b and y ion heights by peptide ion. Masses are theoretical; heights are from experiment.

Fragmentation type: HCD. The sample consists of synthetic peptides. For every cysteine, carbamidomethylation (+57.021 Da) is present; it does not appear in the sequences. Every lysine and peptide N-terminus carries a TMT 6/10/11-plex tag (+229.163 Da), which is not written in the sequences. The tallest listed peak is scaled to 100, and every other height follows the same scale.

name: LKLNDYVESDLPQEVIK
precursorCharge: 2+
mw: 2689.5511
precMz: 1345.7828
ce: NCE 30
x: [376.276, 489.360, 588.428, 700.512, 717.471, 813.596, 818.453, 874.995, 927.639, 942.582, 987.551, 1042.666, 1052.072, 1055.666, 1101.607, 1158.149, 1170.693, 1174.659, 1205.729, 1257.725, 1304.798, 1386.768, 1433.840, 1485.836, 1635.899, 1648.900, 1748.984, 1877.969]
y: [94, 41, 30, 27, 16, 22, 15, 12, 11, 98, 7, 100, 26, 86, 28, 11, 8, 19, 15, 29, 26, 14, 19, 11, 52, 34, 27, 7]
ann: ["y1", "y2", "y3", "b2", "y4", "b3", "b10++", "b11++", "b4", "y6", "b13++", "b5", "b14++", "y7", "b15++", "b16++", "y8", "y16++", "b6", "y9", "b7", "y10", "b8", "y11", "b10", "y12", "b11", "y14"]

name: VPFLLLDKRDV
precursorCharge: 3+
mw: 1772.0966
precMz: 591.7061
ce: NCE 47
x: [233.113, 329.239, 373.740, 389.214, 426.291, 431.253, 573.360, 600.879, 674.414, 686.444, 722.940, 746.472, 799.528, 861.499, 1027.639, 1087.667, 1200.751]
y: [4, 100, 48, 6, 10, 4, 48, 4, 5, 28, 25, 14, 7, 5, 4, 5, 5]
ann: ["y2", "b1", "y4++", "y3", "b2", "y5++", "b3", "y8++", "y9++", "b4", "y10++", "y4", "b5", "y5", "b7", "y7", "y8"]

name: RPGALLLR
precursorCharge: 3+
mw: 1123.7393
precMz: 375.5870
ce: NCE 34
x: [175.119, 193.639, 201.147, 257.689, 270.676, 288.203, 306.195, 362.737, 370.245, 386.271, 401.287, 419.279, 475.821, 514.371, 585.408, 611.383, 642.430, 724.467, 739.482, 837.551]
y: [100, 23, 2, 3, 4, 45, 14, 72, 23, 6, 95, 95, 28, 53, 19, 7, 23, 19, 46, 17]
ann: ["y1", "b1++", "y3++", "y4++", "b3++", "y2", "b4++", "b5++", "y7++", "b1", "y3", "b6++", "b7++", "y4", "y5", "b4", "y6", "b5", "y7", "b6"]